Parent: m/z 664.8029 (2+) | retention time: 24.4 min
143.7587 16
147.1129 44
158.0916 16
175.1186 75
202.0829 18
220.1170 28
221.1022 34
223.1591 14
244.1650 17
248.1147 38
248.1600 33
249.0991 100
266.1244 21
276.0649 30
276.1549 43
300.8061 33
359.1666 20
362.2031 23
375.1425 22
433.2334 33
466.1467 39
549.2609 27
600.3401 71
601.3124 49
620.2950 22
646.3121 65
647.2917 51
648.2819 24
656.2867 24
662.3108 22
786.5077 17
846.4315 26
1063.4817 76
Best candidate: QHGC(+57.02)LANDANTK - 99%
Modified residues: carbamidomethylation on C4; Monoisotopic mass: 1327.5939 Da; Bonds covered: 6 of 11; Source protein: ADP-ribosylation factor GTPase-activating protein 2 (Arfgap2, Q3MID3); Protein's organism: Rattus norvegicus
Ions assigned:
147.1129,y1
248.1147,b2-H2O
248.1600,y2
249.0991,b2-NH3
266.1244,b2
362.2031,y3
466.1467,b4-NH3
656.2867,precursor-NH3++
662.3108,y6
846.4315,y8
1063.4817,y10

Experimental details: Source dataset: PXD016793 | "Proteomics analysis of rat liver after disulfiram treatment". Biological source: Rattus norvegicus. Sample details: strain: Sprague-Dawley; material: liver; treatment: none (standard diet alone); dose: 0 mg/kg body weight; medium: standard diet; time: 12 weeks. Enzymatic digestion was performed using trypsin. MS/MS on Q Exactive, fragmentation by HCD.